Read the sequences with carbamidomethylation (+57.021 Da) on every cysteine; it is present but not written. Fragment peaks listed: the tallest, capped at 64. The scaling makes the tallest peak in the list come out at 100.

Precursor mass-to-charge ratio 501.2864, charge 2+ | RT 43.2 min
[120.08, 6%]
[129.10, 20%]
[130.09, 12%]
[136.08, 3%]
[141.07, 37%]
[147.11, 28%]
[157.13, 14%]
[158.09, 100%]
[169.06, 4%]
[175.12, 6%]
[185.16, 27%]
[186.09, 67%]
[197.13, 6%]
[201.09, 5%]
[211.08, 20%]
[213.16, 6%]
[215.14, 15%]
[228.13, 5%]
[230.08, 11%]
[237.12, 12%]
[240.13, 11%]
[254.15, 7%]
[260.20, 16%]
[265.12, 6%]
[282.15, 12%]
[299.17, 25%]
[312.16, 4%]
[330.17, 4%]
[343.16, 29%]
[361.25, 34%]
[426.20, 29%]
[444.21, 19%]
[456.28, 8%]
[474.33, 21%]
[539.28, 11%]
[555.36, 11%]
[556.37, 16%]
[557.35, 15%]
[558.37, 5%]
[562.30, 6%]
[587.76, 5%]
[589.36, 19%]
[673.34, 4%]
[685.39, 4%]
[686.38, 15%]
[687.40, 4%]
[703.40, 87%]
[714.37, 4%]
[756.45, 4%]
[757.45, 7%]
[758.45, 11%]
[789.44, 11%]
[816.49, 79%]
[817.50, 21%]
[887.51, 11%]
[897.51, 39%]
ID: NAINDLTLK
Confidence in the match: 99%
Modifications: none; Formula: C43H76N12O15; Theoretical neutral mass: 1000.5553 Da; Mass error: +2.9 ppm; Intensity explained: 64%; Bond coverage: 8 of 8; Organism: Brucella abortus; Residues whose order the peaks leave open: none
Marked peaks:
| m/z | ion |
|---|---|
| 129.10 | y1-H2O |
| 130.09 | y1-NH3 |
| 147.11 | y1 |
| 158.09 | a2 |
| 169.06 | b2-NH3 |
| 186.09 | b2 |
| 197.13 | internal LT-H2O |
| 215.14 | internal LT |
| 228.13 | internal IN |
| 230.08 | internal ND |
| 260.20 | y2 |
| 282.15 | b3-NH3 |
| 299.17 | b3 |
| 312.16 | internal DLT-H2O |
| 330.17 | internal DLT |
| 343.16 | internal IND |
| 361.25 | y3 |
| 444.21 | internal NDLT |
| 474.33 | y4 |
| 589.36 | y5 |
| 685.39 | y6-H2O |
| 686.38 | y6-NH3 |
| 703.40 | y6 |
| 816.49 | y7 |
| 887.51 | y8 |

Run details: Sample from Brucella abortus. Conditions of this sample: strain: 104-M; material: cells. Proteins were proteolysed with trypsin. Instrument | Q Exactive.